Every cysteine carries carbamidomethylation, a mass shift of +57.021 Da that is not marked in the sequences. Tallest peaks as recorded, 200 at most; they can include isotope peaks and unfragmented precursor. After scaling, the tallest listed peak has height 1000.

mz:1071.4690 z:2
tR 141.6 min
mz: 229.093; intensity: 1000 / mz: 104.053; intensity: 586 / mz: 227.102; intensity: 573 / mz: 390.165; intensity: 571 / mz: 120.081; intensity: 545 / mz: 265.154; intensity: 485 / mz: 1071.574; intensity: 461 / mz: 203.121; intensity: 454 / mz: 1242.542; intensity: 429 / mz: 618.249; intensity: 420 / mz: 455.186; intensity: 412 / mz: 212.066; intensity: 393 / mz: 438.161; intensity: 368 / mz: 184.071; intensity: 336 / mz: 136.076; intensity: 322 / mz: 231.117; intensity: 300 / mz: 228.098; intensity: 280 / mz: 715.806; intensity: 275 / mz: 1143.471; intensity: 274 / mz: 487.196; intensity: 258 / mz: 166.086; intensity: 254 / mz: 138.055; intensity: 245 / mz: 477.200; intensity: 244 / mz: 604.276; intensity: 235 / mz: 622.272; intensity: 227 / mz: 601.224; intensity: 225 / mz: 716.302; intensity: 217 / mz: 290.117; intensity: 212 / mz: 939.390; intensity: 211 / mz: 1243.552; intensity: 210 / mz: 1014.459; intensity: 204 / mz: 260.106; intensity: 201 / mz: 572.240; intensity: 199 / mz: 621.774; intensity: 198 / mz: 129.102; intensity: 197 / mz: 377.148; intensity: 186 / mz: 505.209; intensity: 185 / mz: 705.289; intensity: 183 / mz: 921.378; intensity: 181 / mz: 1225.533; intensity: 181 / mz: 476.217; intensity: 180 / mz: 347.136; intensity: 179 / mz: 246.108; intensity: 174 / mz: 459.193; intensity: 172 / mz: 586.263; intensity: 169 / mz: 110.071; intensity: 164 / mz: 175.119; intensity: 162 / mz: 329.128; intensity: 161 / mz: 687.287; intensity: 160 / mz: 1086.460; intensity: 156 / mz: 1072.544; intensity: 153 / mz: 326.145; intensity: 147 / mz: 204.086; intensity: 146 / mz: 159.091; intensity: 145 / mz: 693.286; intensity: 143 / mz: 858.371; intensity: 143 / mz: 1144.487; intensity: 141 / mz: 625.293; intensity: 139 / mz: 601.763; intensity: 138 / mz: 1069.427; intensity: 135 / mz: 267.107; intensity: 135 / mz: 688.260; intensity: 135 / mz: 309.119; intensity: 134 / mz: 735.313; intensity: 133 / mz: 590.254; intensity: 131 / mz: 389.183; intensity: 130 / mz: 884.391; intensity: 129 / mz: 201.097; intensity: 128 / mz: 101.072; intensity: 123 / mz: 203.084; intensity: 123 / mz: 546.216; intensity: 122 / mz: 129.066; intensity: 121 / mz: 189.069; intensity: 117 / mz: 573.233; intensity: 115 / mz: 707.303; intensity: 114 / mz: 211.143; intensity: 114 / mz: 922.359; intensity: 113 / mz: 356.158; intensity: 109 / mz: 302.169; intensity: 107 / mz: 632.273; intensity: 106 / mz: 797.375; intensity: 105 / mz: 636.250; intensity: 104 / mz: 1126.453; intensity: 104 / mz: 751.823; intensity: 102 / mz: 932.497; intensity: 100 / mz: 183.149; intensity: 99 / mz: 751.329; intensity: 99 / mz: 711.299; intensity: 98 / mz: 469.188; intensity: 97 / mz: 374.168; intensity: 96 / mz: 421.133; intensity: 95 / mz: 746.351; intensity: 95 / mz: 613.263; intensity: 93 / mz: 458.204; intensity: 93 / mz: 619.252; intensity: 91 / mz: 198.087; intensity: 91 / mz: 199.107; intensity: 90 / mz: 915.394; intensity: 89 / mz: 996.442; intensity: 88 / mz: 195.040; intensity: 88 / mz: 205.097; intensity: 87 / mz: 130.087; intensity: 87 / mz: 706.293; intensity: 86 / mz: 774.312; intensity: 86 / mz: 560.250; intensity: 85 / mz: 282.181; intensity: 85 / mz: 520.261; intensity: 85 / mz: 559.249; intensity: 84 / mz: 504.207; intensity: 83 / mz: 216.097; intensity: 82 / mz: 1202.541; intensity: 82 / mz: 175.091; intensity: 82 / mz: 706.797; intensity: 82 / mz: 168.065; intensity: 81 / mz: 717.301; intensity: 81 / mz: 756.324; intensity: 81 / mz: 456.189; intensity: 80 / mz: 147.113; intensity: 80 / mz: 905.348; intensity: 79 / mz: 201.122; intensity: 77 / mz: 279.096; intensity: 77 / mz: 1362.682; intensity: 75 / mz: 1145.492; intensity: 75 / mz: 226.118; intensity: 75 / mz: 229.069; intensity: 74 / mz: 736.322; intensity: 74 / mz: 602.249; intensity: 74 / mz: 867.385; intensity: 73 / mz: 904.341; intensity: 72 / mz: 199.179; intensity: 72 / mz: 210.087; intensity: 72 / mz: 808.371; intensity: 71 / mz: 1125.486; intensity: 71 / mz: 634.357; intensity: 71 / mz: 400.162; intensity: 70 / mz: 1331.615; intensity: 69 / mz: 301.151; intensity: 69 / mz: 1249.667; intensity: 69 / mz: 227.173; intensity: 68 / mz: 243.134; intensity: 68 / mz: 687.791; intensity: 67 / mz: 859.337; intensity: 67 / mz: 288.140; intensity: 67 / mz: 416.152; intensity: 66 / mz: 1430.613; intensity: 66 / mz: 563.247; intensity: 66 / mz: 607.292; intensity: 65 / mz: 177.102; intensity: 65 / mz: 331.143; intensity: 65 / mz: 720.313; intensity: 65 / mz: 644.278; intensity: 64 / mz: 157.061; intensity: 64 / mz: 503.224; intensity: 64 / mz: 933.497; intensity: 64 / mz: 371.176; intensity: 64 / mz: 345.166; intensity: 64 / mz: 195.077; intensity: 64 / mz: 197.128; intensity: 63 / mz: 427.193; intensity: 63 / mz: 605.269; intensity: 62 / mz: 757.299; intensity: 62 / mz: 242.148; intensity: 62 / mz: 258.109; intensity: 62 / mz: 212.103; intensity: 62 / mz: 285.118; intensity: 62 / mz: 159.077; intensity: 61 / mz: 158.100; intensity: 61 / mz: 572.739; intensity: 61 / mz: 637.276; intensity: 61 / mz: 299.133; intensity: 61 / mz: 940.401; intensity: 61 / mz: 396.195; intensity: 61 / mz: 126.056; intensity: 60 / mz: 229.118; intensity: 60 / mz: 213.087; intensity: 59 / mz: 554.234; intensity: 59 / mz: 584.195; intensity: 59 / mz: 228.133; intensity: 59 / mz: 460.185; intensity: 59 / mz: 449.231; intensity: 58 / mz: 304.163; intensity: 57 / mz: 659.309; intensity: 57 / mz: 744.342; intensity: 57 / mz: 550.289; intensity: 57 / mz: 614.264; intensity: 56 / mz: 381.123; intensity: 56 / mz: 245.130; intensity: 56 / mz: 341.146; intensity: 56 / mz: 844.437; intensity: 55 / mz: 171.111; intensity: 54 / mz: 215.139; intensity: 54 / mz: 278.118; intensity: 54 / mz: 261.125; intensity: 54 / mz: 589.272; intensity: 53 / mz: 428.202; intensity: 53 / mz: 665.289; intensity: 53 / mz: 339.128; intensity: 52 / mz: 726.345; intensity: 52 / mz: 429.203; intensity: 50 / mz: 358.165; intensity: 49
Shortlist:
1) NNPEYSSFFGVMGASSAMVF	0.99
Mods: none; Error: +0.0 ppm; Matched intensity: 42%; Bonds covered: 13 of 19; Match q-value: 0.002; Neutral mass: 2140.923 Da; Cleavage: one end was not made by the enzyme
Marked peaks: 229.093 is b2, 104.053 is imm(M), 390.165 is internal PEY, 120.081 is imm(F), 265.154 is y2, 1242.542 is b11, 618.249 is b5, 455.186 is b4, 212.066 is b2-NH3, 438.161 is b4-NH3, 136.076 is imm(Y), 228.098 is internal ASS-H2O, 1143.471 is b10, 166.086 is y1, 477.200 is internal PEYS, 601.224 is b5-NH3, 290.117 is internal SAM, 939.390 is b8, 1243.552 is b11 M+1, 260.106 is internal MGA, 377.148 is internal SSAM, 705.289 is b6, 921.378 is b8-H2O, 1225.533 is b11-NH3, 347.136 is internal MGAS, 246.108 is internal ASS, 687.287 is b6-H2O, 1086.460 is b9, 326.145 is b3, 1069.427 is b9-NH3, 688.260 is b6-NH3, 309.119 is b3-NH3, 590.254 is a5, 389.183 is internal SAMV, 201.097 is a2, 922.359 is b8-NH3, 1126.453 is b10-NH3, 711.299 is internal PEYSSF, 619.252 is b5 M+1, 198.087 is internal GAS-H2O, 706.293 is b6 M+1, 774.312 is b7-H2O, 504.207 is internal NPEY, 216.097 is internal GAS, 456.189 is b4 M+1, 288.140 is internal GVM, 1430.613 is b13, 427.193 is a4, 940.401 is b8 M+1, 396.195 is y3, 304.163 is internal FGV, 341.146 is internal NPE

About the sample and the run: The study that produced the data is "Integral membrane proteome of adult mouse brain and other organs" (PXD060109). The sample material stems from Mus musculus. Conditions of this sample: genotype: wild type; material: spleen; extract: integral membrane fraction (carbonate-extracted); time: adult. The protease here was trypsin.